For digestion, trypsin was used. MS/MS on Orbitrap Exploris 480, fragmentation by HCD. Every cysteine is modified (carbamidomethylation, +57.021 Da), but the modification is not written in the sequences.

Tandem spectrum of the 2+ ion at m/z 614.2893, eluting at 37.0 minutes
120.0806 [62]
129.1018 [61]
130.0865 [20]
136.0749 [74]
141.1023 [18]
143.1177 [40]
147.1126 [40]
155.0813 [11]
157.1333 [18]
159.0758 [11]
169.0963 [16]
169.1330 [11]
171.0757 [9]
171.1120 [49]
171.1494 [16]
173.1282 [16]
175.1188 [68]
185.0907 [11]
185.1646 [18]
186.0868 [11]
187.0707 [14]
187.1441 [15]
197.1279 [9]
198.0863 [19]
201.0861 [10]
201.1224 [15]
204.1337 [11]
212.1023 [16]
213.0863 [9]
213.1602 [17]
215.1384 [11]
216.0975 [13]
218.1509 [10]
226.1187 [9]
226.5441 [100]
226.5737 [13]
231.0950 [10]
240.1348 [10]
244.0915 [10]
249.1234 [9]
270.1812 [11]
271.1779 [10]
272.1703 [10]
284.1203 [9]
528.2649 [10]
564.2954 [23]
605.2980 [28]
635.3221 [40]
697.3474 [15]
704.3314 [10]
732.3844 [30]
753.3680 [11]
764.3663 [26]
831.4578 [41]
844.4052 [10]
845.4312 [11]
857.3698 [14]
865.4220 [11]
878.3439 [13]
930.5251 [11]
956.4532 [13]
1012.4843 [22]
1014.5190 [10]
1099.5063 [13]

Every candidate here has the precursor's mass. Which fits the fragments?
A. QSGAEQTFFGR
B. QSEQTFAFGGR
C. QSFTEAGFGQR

Select C (QSFTEAGFGQR). Counting the matched b and y ions gives 4 for A, 4 for B and 8 for C.

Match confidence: very high, 99%
Matched peaks:
- imm. F, 120.08
- y1, 175.12
- b2-H2O, 198.09
- b2, 216.10
- y5, 564.30
- precursor-H2O++, 605.30
- y6, 635.32
- y7, 764.37
- y8, 865.42
- y9, 1012.48
- y10, 1099.51